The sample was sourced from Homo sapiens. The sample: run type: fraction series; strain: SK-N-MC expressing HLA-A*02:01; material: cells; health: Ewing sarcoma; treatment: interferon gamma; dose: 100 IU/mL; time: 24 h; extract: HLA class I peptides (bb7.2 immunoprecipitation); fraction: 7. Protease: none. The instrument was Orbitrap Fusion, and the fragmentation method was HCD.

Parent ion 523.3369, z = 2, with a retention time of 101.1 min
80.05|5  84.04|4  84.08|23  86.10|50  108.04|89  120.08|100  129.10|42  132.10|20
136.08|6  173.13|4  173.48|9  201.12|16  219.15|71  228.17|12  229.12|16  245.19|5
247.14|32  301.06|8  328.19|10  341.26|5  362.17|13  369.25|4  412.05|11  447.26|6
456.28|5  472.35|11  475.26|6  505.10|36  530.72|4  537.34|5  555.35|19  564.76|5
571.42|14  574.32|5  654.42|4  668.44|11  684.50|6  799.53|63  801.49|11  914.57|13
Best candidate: FVDIVKVLL
Certainty: high
PTMs: none; Chemical formula: C52H88N10O12; Monoisotopic mass: 1044.6583 Da; Mass error: +0.9 ppm; Share of listed intensity explained: 66%; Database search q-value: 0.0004; From protein: Ankyrin repeat and KH domain-containing protein 1 (ANKHD1, Q8IWZ3); Position in protein: 317-325; Stretches of unproven order: F1-V2, K6-V7
Assigned peaks: Imm-K-NH3 (84.08) | Imm-L/I (86.10) | Imm-F (120.08) | y1 (132.10) | internal DI-CO (201.12) | a2 (219.15) | internal VK (228.17) | internal DI (229.12) | y2 (245.19) | b2 (247.14) | internal VDI (328.19) | internal IVK (341.26) | b3 (362.17) | a4 (447.26) | internal DIVK (456.28) | y4 (472.35) | b4 (475.26) | y5 (571.42) | b5 (574.32) | y6 (684.50) | y7 (799.53) | b7 (801.49) | b8 (914.57)